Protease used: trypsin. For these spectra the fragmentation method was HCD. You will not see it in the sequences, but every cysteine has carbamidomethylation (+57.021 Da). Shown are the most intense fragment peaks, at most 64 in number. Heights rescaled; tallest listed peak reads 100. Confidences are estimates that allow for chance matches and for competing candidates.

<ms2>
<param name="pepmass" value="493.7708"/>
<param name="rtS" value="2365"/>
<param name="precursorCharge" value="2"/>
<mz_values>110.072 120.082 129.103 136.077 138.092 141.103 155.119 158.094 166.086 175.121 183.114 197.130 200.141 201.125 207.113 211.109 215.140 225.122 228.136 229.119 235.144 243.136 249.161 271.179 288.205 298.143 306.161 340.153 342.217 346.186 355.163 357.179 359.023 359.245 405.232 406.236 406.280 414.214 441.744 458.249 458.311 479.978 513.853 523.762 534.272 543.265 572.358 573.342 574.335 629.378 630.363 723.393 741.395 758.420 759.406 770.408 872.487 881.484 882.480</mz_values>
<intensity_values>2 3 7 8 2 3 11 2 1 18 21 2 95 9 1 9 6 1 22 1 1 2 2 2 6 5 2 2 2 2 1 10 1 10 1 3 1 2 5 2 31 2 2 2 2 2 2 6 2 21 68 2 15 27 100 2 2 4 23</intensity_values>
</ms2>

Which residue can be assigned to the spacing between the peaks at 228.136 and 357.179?
Gap 129.043: glutamate (E), residue mass 129.043.

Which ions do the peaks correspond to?
y(1) = 175.121, y(2) = 288.205, y(3) = 359.245, y(4) = 458.311, y(5) = 573.342, y(6) = 630.363, y(7) = 759.406, y(8) = 872.487, b(2) = 228.136, b(3) = 357.179, y(1)-NH3 = 158.094, y(2)-NH3 = 271.179, y(3)-NH3 = 342.217, y(7)-H2O = 741.395, b(2)-NH3 = 211.109, b(3)-NH3 = 340.153, a(2) = 200.141, int. LE-CO = 215.140, int. LE = 243.136

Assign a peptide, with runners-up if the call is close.
NLEGN[Deamidated]VALR
Confidence: confident, 99%

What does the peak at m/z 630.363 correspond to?
m/z 630.363 is labelled y(6), which refers to the last 6 residues (GNVALR), charge 1+.